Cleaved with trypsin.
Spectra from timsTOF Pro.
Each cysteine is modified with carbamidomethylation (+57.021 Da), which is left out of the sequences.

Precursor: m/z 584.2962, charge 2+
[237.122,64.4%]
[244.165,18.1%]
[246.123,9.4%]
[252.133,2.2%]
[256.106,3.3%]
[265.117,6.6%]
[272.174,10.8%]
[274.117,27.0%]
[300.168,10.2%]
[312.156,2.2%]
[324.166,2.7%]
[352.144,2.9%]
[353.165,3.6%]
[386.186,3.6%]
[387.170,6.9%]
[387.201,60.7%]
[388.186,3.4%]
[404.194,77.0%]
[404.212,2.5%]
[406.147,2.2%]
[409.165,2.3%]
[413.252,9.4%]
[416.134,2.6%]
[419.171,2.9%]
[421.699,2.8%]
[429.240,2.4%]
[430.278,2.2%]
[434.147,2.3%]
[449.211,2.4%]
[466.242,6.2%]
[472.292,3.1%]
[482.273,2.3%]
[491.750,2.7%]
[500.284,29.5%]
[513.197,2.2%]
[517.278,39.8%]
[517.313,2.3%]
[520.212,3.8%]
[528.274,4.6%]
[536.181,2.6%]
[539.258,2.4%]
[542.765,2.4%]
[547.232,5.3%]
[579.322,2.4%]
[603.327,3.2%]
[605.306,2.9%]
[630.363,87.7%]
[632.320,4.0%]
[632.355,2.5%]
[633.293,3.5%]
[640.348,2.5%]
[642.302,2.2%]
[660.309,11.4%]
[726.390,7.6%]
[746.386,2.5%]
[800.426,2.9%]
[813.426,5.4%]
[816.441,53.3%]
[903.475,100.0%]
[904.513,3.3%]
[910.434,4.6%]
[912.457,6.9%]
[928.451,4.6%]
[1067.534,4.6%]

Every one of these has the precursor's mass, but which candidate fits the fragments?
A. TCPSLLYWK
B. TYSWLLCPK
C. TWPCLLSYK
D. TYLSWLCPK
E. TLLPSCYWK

B, which is TYSWLLCPK.

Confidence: 99%
Peak identities:
- a2+, 237.12
- y2+, 244.17
- int. SW-CO, 246.12
- int. SW-H2O, 256.11
- b2+, 265.12
- int. WL-CO, 272.17
- int. SW, 274.12
- int. WL, 300.17
- y3-H2O+, 386.19
- y3-NH3+, 387.17
- int. SWL, 387.20
- y3+, 404.19
- int. WLL, 413.25
- int. SWLL, 500.28
- y4+, 517.28
- b4-H2O+, 520.21
- y5+, 630.36
- b6-H2O+, 746.39
- y6+, 816.44
- y7+, 903.48